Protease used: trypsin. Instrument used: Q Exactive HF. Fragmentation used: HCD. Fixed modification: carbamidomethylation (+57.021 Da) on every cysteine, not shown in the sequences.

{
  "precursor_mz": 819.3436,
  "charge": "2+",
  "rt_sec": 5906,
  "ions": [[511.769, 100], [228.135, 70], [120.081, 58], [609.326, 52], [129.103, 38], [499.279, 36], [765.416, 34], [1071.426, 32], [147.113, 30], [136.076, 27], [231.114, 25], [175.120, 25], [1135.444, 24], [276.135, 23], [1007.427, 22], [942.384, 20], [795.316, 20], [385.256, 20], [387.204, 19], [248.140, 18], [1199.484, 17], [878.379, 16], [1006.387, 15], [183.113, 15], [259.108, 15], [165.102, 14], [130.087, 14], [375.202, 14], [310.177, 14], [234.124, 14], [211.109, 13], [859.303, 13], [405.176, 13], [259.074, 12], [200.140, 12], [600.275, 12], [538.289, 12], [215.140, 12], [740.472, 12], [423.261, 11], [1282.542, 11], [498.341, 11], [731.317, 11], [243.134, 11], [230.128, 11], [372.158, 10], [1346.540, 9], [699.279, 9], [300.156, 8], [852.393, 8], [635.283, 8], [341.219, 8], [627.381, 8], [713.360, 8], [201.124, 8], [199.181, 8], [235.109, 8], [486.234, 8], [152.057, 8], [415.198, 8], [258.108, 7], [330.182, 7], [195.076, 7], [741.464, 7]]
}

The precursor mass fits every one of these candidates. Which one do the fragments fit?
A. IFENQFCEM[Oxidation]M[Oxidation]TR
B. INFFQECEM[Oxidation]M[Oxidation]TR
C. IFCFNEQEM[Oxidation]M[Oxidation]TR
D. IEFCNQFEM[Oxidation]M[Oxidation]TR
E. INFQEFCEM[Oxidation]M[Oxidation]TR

E, i.e. INFQEFCEM[Oxidation]M[Oxidation]TR. Ion types: b and y; matched: 4 for A, 5 for B, 2 for C, 3 for D and 7 for E.

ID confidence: very high
Assigned peaks: 228.14 (b2+), 120.08 (imm(F)), 1071.43 (y8-CH4SO+), 175.12 (y1+), 1135.44 (y8+), 942.38 (y7-CH4SO+), 795.32 (y6-CH4SO+), 1199.48 (y9-CH4SO+), 1006.39 (y7+), 375.20 (b3+), 211.11 (b2-NH3+), 859.30 (y6+), 405.18 (internal FQE), 200.14 (a2+), 699.28 (y5+), 635.28 (y5-CH4SO+), 486.23 (b4-NH3+)